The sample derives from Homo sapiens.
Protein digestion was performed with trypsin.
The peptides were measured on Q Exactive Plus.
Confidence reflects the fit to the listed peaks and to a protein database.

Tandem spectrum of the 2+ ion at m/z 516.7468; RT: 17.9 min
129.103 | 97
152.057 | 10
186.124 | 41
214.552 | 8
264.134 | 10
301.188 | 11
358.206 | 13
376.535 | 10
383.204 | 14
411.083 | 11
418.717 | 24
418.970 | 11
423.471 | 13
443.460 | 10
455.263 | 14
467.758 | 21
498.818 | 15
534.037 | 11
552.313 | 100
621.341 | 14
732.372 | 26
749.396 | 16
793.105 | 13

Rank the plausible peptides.
GKQS[Phospho]PPGPGK [near certain, 99%]

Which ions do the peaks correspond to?
m/z 129.103: y1-18
m/z 186.124: b2
m/z 301.188: y3
m/z 358.206: y4
m/z 383.204: b4-98
m/z 455.263: y5
m/z 467.758: precursor-98(2+)
m/z 552.313: y6
m/z 621.341: y7-98
m/z 749.396: y8-98

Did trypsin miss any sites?
The enzyme failed to cut after K2, giving a count of 1.

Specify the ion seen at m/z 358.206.
The identity of the m/z 358.206 peak is y4: the last 4 residues (GPGK), charge 1+.

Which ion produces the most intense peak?
The peak at m/z 552.313 belongs to y6, i.e. the last 6 residues (PPGPGK), charge 1+.